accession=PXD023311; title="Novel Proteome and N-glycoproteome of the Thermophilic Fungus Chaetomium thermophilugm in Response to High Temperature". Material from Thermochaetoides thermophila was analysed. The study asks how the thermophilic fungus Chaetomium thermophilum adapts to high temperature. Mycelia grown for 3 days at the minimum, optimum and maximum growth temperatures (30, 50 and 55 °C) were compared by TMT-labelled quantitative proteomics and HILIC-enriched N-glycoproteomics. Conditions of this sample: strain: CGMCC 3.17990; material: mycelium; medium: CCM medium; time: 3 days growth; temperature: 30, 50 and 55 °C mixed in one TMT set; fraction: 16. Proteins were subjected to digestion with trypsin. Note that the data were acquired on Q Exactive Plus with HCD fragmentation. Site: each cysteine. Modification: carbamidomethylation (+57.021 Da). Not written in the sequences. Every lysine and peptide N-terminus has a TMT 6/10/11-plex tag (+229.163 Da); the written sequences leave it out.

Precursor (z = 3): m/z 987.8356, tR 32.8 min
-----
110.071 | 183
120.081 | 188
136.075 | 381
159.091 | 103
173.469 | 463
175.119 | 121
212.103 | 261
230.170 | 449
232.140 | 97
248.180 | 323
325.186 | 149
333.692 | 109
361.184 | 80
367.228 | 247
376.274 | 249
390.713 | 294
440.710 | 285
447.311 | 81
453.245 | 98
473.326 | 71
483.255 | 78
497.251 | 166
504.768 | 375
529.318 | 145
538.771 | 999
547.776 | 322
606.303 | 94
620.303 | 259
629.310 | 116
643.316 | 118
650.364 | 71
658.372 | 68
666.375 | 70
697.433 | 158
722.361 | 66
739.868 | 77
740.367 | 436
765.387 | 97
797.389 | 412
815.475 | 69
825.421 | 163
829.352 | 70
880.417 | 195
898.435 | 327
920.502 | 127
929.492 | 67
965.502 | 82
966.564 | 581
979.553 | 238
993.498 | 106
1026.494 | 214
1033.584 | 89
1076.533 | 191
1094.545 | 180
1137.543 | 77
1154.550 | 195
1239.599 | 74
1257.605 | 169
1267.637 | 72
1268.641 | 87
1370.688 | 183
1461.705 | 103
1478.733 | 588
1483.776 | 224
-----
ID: HPWDDITYLLPNLQQTGPPGQEGR (prob. 99%)
Elemental formula: C130[13C]4H202N35[15N]O40
Monoisotopic mass: 2960.4984 Da
Precursor error: -4.5 ppm
Explained intensity: 67%
Protein match: ATP citrate synthase (CTHT_0015950, G0S246)
Protein positions: 631-654
Precursor neutral mass: 2960.485 Da
Residues whose order the peaks leave open: P2-W3, P11-N12, P19-Q21
Explained peaks: 110.071 -> immonium H | 136.075 -> immonium Y | 159.091 -> immonium W | 175.119 -> y1 | 212.103 -> internal PN | 230.170 -> tag ion | 232.140 -> y2 | 325.186 -> internal LPN | 361.184 -> y3 | 367.228 -> b1 | 440.710 -> b5++ | 453.245 -> internal PNLQ | 497.251 -> b6++ | 538.771 -> b7-H2O++ | 547.776 -> b7++ | 620.303 -> b8-H2O++ | 629.310 -> b8++ | 643.316 -> y6 | 650.364 -> b3 | 722.361 -> y7-H2O | 739.868 -> y14++ | 740.367 -> y7 | 765.387 -> b4 | 797.389 -> y8 | 880.417 -> b5 | 898.435 -> y9 | 965.502 -> a6 | 993.498 -> b6 | 1026.494 -> y10 | 1076.533 -> b7-H2O | 1094.545 -> b7 | 1154.550 -> y11 | 1239.599 -> b8-H2O | 1257.605 -> b8 | 1267.637 -> y12 | 1268.641 -> y12 isotope | 1370.688 -> b9 | 1461.705 -> y14-NH3 | 1478.733 -> y14 | 1483.776 -> b10